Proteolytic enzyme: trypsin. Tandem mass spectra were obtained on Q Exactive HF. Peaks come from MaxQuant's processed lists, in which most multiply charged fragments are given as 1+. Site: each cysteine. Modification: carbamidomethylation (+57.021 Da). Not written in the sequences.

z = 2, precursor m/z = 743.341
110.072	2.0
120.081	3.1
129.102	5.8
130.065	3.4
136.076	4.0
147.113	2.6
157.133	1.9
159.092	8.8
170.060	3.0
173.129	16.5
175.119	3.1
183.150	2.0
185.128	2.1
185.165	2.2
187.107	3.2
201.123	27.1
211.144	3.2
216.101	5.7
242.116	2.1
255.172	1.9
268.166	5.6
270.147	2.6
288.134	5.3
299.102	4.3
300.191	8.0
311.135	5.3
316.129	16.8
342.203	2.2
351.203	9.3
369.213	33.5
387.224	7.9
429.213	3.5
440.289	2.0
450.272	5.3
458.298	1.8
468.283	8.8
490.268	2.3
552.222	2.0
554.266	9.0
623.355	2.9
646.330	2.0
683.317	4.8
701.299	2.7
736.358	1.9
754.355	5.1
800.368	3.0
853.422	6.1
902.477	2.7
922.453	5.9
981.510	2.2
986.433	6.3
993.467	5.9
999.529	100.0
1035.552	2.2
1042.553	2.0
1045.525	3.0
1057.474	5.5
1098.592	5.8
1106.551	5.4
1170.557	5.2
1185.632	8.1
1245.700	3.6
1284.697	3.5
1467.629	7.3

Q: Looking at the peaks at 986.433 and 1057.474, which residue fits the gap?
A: Difference 71.041, in line with alanine (A) (residue mass 71.037).

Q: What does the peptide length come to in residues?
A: 12 residues.

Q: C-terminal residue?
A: Lysine, symbol K.

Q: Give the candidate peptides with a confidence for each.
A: WELAGEVM[Oxidation]PYM[Oxidation]K [almost certain]

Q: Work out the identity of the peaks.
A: y1-H2O 129.102 | Y immonium 136.076 | y1 147.113 | W immonium 159.092 | a2 288.134 | b2 316.129 | b3 429.213 | y4-CH4SO 490.268 | y4 554.266 | y5 701.299 | y6 800.368 | y8 986.433 | y9-CH4SO 993.467 | y9 1057.474 | y10-CH4SO 1106.551 | y10 1170.557

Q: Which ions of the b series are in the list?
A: b2 and b3.

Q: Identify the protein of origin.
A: Transducin/WD40 repeat-like superfamily protein (TWD40-1, F4J0P2), residues 1031 to 1042 (not unique: other genes encoding it, 6).

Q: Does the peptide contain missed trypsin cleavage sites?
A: No missed sites.